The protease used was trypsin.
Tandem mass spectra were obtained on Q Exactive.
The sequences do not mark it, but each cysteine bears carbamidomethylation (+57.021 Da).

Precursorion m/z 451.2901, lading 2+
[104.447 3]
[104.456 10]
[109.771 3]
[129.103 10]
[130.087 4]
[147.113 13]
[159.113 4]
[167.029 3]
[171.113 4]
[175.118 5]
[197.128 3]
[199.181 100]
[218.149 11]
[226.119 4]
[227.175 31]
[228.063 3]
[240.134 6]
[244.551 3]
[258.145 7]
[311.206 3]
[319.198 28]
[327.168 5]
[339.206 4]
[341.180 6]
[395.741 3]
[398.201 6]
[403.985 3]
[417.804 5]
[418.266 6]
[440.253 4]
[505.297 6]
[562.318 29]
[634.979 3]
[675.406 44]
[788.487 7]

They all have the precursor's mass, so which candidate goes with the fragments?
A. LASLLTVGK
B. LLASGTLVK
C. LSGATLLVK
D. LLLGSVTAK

Chosen: D (LLLGSVTAK).

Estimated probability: 0.99
Fragment annotation:
129.103,y1-H2O
130.087,y1-NH3
147.113,y1
171.113,internal-LG
199.181,a2
218.149,y2
227.175,b2
240.134,internal-LGS-H2O
258.145,internal-LGS
319.198,y3
418.266,y4
505.297,y5
562.318,y6
675.406,y7
788.487,y8